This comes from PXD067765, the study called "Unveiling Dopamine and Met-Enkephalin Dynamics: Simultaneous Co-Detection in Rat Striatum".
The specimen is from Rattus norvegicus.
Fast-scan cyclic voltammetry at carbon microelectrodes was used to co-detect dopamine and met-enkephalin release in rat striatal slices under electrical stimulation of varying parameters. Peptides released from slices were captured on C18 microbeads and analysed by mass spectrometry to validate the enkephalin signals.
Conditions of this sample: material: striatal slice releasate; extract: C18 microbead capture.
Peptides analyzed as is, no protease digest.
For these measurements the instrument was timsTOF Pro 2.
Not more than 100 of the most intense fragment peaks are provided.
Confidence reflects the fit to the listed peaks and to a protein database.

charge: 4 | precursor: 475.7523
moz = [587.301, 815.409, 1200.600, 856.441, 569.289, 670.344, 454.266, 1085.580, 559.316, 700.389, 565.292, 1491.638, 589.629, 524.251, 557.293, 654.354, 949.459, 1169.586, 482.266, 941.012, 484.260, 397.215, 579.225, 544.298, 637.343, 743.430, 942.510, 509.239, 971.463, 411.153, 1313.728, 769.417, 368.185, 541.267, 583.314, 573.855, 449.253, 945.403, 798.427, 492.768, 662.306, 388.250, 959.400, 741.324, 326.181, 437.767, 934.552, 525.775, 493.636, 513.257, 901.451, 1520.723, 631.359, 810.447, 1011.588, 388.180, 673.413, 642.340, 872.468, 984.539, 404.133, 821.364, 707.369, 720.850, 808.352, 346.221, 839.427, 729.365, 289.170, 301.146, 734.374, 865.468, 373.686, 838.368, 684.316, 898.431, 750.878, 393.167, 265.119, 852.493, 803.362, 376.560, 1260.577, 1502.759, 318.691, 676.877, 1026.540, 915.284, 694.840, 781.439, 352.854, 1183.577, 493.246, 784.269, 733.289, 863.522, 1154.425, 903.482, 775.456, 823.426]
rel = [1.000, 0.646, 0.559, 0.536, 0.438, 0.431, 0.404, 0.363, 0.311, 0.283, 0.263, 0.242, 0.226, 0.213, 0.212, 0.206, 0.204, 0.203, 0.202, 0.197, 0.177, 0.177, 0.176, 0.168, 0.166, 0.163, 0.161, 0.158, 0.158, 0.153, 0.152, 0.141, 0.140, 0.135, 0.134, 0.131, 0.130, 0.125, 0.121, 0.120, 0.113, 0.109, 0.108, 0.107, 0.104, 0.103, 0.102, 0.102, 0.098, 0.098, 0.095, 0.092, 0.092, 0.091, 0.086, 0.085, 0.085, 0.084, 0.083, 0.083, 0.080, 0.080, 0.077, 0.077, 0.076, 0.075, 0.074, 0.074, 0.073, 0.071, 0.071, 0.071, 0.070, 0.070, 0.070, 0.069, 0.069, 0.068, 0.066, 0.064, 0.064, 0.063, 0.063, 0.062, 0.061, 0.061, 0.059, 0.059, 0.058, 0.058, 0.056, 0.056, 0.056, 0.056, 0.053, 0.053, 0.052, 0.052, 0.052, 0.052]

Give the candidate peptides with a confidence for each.
1. IRETSLDTKSVSEGHLK (firm)

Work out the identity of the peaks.
int. SEGH at 411.153, y4 at 454.266, b4-H2O at 482.266, y9-NH3²⁺ at 484.260, y9²⁺ at 492.768, b10-H2O²⁺ at 557.293, a5 at 559.316, y5-H2O at 565.292, b5-H2O at 569.289, y5 at 583.314, b5 at 587.301, y6 at 670.344, b6 at 700.389, y7 at 769.417, b7 at 815.409, y8-NH3 at 839.427, y8 at 856.441, b8-H2O at 898.431, y9 at 984.539, b9-H2O at 1026.540, y10 at 1085.580, y11-NH3 at 1183.577, y11 at 1200.600, y12 at 1313.728

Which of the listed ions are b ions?
b5, b6 and b7.